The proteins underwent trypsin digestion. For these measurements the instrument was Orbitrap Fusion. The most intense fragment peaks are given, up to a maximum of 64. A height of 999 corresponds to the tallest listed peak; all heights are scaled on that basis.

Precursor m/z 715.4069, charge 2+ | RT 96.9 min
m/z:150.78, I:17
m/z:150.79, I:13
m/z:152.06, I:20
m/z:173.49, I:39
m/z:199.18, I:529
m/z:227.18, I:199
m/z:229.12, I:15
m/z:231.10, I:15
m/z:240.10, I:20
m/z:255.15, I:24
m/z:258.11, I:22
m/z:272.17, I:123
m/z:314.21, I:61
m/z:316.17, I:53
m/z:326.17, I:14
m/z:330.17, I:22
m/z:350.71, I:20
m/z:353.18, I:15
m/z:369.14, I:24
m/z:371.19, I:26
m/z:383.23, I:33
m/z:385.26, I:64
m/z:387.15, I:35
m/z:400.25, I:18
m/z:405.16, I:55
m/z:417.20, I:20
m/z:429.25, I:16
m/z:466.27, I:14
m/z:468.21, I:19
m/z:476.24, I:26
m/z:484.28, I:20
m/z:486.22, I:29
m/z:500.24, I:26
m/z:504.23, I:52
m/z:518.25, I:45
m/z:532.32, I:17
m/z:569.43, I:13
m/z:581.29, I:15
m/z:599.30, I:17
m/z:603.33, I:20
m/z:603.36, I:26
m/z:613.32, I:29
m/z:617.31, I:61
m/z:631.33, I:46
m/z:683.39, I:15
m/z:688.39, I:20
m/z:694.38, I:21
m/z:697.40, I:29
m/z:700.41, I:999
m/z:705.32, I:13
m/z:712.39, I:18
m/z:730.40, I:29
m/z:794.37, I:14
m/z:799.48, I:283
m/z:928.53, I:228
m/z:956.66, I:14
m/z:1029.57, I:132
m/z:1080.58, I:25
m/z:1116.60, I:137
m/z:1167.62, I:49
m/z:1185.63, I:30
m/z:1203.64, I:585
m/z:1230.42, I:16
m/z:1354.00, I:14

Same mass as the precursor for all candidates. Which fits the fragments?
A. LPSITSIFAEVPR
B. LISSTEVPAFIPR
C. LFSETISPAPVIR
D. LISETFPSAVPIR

B fits best. How many b and y ions does each candidate match? 1 for A, 16 for B, 0 for C and 5 for D.

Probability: 99%
Interpreted peaks:
y6	700.41
y11	1203.64
a2	199.18
y7	799.48
y8	928.53
b2	227.18
y10	1116.60
y9	1029.57
y2	272.17
y3	385.26
b3	314.21
internal SSTE	405.16
internal PAF	316.17
b6	631.33
b4-H2O	383.23
y11-H2O	1185.63
b6-H2O	613.32
b7	730.40
y5	603.36
y2-NH3	255.15
internal TEV	330.17
y6(2+)	350.71
a6	603.33
internal STEV	417.20
b5-H2O	484.28
b7-H2O	712.39
y7(2+)	400.25
y4	532.32
internal PAFI	429.25
y6-NH3	683.39
internal TE	231.10
internal EV	229.12
internal EVP	326.17